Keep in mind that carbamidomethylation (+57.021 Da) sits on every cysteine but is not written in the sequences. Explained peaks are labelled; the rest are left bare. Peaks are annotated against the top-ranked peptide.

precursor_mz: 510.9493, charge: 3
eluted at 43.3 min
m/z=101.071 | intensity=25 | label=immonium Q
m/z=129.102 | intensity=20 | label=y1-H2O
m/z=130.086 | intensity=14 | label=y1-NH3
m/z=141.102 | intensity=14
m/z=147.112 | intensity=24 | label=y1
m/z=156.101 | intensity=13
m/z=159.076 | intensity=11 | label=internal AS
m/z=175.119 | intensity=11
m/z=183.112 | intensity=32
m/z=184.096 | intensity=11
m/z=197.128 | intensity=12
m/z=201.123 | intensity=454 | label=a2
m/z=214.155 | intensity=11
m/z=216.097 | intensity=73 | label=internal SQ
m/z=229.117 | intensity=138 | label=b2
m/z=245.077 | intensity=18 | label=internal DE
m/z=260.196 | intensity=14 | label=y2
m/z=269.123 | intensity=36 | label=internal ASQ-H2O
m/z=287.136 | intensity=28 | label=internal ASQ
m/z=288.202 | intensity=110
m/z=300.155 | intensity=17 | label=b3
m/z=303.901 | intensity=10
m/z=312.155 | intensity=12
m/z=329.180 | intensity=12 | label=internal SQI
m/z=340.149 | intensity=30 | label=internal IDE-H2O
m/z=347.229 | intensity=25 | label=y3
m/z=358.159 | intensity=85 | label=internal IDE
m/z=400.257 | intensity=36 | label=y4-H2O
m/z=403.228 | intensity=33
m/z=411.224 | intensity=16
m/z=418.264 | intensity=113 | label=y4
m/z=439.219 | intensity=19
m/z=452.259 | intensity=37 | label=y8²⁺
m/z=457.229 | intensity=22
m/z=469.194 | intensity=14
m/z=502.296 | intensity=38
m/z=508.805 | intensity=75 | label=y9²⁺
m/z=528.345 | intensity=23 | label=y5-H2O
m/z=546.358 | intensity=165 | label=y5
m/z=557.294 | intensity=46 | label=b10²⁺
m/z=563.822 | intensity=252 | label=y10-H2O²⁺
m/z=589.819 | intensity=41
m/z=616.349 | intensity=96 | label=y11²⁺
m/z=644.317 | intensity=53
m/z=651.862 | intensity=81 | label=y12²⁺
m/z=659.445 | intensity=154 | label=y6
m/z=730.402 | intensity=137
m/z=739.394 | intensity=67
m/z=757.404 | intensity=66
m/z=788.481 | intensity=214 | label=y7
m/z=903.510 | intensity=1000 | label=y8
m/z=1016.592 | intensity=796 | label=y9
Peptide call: DLASQIDEIKASIK
Conf.: firm
Mods: none
Error: -2.6 ppm
Explained intensity: 85%
Neutral mass: 1529.826 Da
Stretches of unproven order: D1-L2, S4-Q5

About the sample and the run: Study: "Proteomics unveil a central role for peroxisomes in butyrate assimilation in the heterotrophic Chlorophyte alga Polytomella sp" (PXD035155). Sample origin: Polytomella sp. SAG 198.80. Protease used: trypsin. Measurements were performed with Q Exactive HF as the instrument.